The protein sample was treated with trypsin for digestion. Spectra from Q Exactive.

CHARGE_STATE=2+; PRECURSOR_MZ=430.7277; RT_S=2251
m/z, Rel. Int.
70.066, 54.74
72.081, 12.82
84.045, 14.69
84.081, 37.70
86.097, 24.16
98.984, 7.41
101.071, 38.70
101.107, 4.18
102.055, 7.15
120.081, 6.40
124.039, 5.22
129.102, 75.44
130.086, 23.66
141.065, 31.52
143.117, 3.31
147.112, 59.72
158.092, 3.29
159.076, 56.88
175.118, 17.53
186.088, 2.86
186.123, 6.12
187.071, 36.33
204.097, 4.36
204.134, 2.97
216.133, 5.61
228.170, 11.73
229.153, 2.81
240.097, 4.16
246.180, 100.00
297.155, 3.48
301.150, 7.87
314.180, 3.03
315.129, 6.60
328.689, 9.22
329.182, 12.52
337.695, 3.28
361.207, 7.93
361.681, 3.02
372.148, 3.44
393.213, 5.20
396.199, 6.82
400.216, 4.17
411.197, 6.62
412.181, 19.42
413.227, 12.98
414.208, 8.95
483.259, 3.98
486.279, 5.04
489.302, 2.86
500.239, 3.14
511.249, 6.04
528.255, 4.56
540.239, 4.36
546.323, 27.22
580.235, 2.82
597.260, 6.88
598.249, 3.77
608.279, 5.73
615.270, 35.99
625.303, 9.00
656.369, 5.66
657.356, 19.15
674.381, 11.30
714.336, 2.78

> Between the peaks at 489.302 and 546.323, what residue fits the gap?
Here the gap is 57.021, a match for glycine (G) with its residue mass of 57.021.

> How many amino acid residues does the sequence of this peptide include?
The peptide has 8 residues.

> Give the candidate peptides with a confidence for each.
1. GEQGKDVK (prob. 0.99)

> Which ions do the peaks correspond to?
immonium V: 72.081
immonium E-H2O: 84.045
immonium K-NH3: 84.081
immonium Q: 101.071
immonium K: 101.107
immonium E: 102.055
y1-H2O: 129.102
y1-NH3: 130.086
y1: 147.112
int(QG-CO): 158.092
a2: 159.076
int(QG): 186.088
int(GK): 186.123
b2: 187.071
y2-H2O: 228.170
y2-NH3: 229.153
y2: 246.180
int(GKD): 301.150
int(QGK): 314.180
b3: 315.129
y6-H2O++: 328.689
y6-NH3++: 329.182
y6++: 337.695
y3: 361.207
b4: 372.148
y7-H2O++: 393.213
int(GKDV): 400.216
y4: 489.302
b5: 500.239
y5: 546.323
b6-H2O: 597.260
b6-NH3: 598.249
b6: 615.270
y6-H2O: 656.369
y6-NH3: 657.356
y6: 674.381
b7: 714.336

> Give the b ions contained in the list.
b2, b3, b4, b5, b6 and b7.

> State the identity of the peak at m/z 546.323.
m/z 546.323, ion y5, the last 5 residues (GKDVK), charge 1+.

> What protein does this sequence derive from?
Pyruvate kinase 1 (CDC19, P00549), residues 229 to 236.

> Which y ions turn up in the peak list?
y1, y2, y3, y4, y5 and y6.